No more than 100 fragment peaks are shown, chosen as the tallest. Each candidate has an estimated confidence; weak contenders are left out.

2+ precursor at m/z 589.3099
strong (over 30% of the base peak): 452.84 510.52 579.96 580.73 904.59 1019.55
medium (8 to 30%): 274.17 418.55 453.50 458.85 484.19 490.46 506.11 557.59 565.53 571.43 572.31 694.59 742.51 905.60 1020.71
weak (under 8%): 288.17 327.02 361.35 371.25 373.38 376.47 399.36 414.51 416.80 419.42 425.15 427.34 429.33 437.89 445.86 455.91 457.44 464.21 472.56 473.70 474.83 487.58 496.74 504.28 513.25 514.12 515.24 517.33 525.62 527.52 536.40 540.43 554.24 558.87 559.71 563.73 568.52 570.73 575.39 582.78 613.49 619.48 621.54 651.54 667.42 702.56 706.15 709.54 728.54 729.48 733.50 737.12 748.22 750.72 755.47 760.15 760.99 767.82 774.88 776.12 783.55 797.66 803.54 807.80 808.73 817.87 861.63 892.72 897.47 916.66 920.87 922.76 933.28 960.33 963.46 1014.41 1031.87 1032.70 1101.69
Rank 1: SADPLEFTVAK
Reliability: 99%
Modified residues: none | Chemical formula: C53H84N12O18 | Calculated mass: 1176.6027 Da | Error: +2.2 ppm | Matched intensity: 50% | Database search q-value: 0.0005 | Protein match: DNA topoisomerase (SAMN02745229_00016, A0A1M5PK89) | Neutral mass: 1176.605 Da | Stretches of unproven order: S1-A2, T8-K11
Interpreted peaks: 274.17 -> b3; 371.25 -> b4; 418.55 -> y4; 452.84 -> y8++; 484.19 -> b5; 510.52 -> y9++; 565.53 -> y5; 580.73 -> prec-H2O++; 613.49 -> b6; 694.59 -> y6; 742.51 -> b7-H2O; 904.59 -> y8; 905.60 -> y8 iso1; 1019.55 -> y9; 1020.71 -> y9 iso1

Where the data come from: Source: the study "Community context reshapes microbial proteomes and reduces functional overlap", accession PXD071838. Protease used: trypsin. For these spectra the fragmentation method was CID. Fragment tolerance: 0.5 m/z.